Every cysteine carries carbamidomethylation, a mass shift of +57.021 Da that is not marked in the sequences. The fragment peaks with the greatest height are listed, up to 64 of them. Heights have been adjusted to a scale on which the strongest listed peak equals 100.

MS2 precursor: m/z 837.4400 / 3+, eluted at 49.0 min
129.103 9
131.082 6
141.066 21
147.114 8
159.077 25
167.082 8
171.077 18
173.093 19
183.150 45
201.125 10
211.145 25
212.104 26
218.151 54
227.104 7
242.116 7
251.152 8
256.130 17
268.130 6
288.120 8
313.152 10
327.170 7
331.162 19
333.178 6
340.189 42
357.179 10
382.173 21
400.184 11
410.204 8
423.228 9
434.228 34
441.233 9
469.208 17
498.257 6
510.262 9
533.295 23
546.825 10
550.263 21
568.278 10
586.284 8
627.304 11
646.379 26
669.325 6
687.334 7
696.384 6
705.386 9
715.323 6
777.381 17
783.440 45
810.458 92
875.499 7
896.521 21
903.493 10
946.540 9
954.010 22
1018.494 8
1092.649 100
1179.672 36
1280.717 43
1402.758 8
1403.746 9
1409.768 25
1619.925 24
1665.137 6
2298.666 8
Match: GTATSSVTGEPIETSPVIHLVTDAK
Estimated confidence: very high, 99%
Next best: none
PTMs: none
Mass error: +2.8 ppm
Stretches of unproven order: G1-T2, A3-T4, S5-V7, G9-E10, P11-I12, P16-V17
Peak labels:
129.103 9 y1-18
131.082 6 a2
141.066 21 b2-18
147.114 8 y1
159.077 25 b2
167.082 8 ?
171.077 18 ?
173.093 19 internal-TA
183.150 45 internal-PI-28
201.125 10 y2-17
211.145 25 internal-PI
212.104 26 b3-18
218.151 54 y2
227.104 7 internal-EP
242.116 7 ?
251.152 8 internal-IH
256.130 17 ?
268.130 6 ?
288.120 8 internal-TGE
313.152 10 b4-18
327.170 7 ?
331.162 19 b4
333.178 6 y3
340.189 42 internal-EPI
357.179 10 ?
382.173 21 ?
400.184 11 b5-18
410.204 8 ?
423.228 9 ?
434.228 34 y4
441.233 9 internal-PIET
469.208 17 ?
498.257 6 ?
510.262 9 ?
533.295 23 y5
546.825 10 y10^2
550.263 21 ?
568.278 10 ?
586.284 8 b7-18
627.304 11 ?
646.379 26 y6
669.325 6 ?
687.334 7 b8-18
696.384 6 y13-18^2
705.386 9 y13^2
715.323 6 ?
777.381 17 ?
783.440 45 y7
810.458 92 y15^2
875.499 7 ?
896.521 21 y8
903.493 10 y17^2
946.540 9 ?
954.010 22 y18^2
1018.494 8 ?
1092.649 100 y10
1179.672 36 y11
1280.717 43 y12
1402.758 8 ?
1403.746 9 ?
1409.768 25 y13
1619.925 24 y15
1665.137 6 ?
2298.666 8 ?

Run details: Taxon: Homo sapiens. The technique used to fragment the peptides was HCD.